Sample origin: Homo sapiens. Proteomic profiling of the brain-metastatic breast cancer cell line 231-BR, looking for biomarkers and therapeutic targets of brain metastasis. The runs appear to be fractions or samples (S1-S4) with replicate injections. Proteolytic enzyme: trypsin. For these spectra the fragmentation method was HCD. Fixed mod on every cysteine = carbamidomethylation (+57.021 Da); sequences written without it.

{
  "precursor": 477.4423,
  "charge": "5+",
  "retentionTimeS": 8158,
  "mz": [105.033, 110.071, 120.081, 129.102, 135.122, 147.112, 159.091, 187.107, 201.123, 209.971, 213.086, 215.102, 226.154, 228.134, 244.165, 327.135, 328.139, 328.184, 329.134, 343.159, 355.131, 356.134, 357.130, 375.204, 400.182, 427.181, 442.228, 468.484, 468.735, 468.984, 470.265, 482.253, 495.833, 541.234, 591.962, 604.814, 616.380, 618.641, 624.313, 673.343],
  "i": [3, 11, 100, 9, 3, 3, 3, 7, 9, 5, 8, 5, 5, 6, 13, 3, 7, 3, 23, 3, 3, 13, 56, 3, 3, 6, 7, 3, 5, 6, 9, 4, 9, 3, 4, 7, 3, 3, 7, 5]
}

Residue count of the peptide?
Its length is 21 residues.

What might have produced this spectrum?
VDINAPDVDVHGPDWHLKMPK
Est. probability: 0.99

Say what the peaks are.
110.071 is immonium H, 129.102 is y(1)-H2O, 147.112 is y(1), 159.091 is immonium W, 187.107 is a(2), 215.102 is b(2), 226.154 is y(2)-H2O, 244.165 is y(2), 328.184 is b(3), 343.159 is internal-DIN, 375.204 is y(3), 427.181 is internal-PDVD, 442.228 is b(4), 470.265 is y(7)++, 482.253 is y(12)+++, 591.962 is y(15)+++, 604.814 is y(10)++, 616.380 is y(5), 624.313 is y(16)+++, 673.343 is y(11)++

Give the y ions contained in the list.
y1, y2, y3, y5, y7, y10, y11, y12, y15 and y16.

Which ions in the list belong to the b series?
b2, b3 and b4.

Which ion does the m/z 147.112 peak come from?
At m/z 147.112 the ion is y(1), which denotes the last residue (K), charge 1+.